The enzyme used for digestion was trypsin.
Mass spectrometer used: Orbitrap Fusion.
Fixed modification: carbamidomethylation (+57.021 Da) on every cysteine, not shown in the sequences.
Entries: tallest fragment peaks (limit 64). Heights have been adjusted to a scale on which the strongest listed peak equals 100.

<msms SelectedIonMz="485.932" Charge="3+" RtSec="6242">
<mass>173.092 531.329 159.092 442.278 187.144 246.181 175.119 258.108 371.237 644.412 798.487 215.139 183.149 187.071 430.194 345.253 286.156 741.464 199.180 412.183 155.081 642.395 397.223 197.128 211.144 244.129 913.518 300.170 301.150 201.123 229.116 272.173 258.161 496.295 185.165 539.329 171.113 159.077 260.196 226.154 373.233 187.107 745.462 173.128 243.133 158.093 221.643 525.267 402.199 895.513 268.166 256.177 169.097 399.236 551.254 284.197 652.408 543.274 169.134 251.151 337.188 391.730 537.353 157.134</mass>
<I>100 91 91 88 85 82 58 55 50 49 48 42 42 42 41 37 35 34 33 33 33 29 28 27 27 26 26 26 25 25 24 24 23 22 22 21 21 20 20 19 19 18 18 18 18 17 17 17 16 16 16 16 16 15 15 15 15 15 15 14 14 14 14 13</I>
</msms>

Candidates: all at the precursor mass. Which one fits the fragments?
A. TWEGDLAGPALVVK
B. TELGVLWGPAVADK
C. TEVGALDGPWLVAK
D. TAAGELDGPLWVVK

Candidate D, TAAGELDGPLWVVK.

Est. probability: 99%
Assigned peaks:
y2 246.181
y3 345.253
y3 2+ 173.128
y4 531.329
y5 644.412
y6 741.464
y6 2+ 371.237
y7 798.487
y8 913.518
b2 173.092
b3 244.129
b4 301.150
b5 430.194
b6 543.274
y8-H2O 895.513
b2-H2O 155.081
b5-H2O 412.183
b6-H2O 525.267
a5 402.199
GE-CO internal 159.077
PL-CO internal 183.149
GE internal 187.071
LD-CO internal 201.123
PL internal 211.144
EL-CO internal 215.139
LD internal 229.116
EL internal 243.133
AGE internal 258.108
WV-CO internal 258.161
GPL internal 268.166
LW-CO internal 272.173
WV internal 286.156
LW internal 300.170
PLW internal 397.223
LWV internal 399.236
PLWV internal 496.295
imm W 159.092